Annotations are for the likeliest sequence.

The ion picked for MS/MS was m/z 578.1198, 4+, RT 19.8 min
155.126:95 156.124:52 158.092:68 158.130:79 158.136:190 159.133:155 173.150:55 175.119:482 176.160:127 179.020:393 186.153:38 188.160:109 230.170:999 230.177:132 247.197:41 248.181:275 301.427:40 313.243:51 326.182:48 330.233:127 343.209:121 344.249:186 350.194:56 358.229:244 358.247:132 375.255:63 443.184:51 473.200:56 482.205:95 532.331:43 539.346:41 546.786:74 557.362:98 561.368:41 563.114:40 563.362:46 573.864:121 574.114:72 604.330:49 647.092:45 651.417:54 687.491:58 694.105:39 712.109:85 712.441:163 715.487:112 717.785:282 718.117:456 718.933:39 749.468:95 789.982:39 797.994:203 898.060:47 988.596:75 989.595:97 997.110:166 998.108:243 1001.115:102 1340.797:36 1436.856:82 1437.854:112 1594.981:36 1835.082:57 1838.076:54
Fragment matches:
ion	m/z
y1 +R	175.119
y3 +PA	343.209
y9 2+	749.468
y10 +P	1594.981
y10 2+	797.994
y10 3+	532.331
y11 3+ +K[TMT6plex]	651.417
b1 +[TMT6plex]-Q	358.229
b2 +K[TMT6plex]	715.487
b2 2+	358.247
y1-NH3	158.092
y3-NH3	326.182
a1	330.233
a2	687.491
precursor-NH3 4+	573.864
tag ion	230.170
precursor-NH3 4+ isotope	574.114
Possible peptides: {"[TMT6plex]-QK[TMT6plex]PPQK[TMT6plex]SK[TMT6plex]QPAR": "very likely"}
Modifications: a TMT 6/10/11-plex tag on the N-terminus, a TMT 6/10/11-plex tag on K2, a TMT 6/10/11-plex tag on K6 and a TMT 6/10/11-plex tag on K8; Molecular formula: C92[13C]16H185N25[15N]4O25; Calculated mass: 2308.4515 Da; Explained intensity: 38%; Protein: Myelin-associated oligodendrocyte basic protein (Mobp, Q9D2P8); Position in protein: 137-148; Neutral mass: 2308.450 Da; Order not shown by the fragments: P4-Q9, P10-A11

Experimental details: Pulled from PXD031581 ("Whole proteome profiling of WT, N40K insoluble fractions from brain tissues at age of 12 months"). Sample: Mus musculus. The digesting enzyme was trypsin. Tandem mass spectra were obtained on Q Exactive HF by means of HCD fragmentation.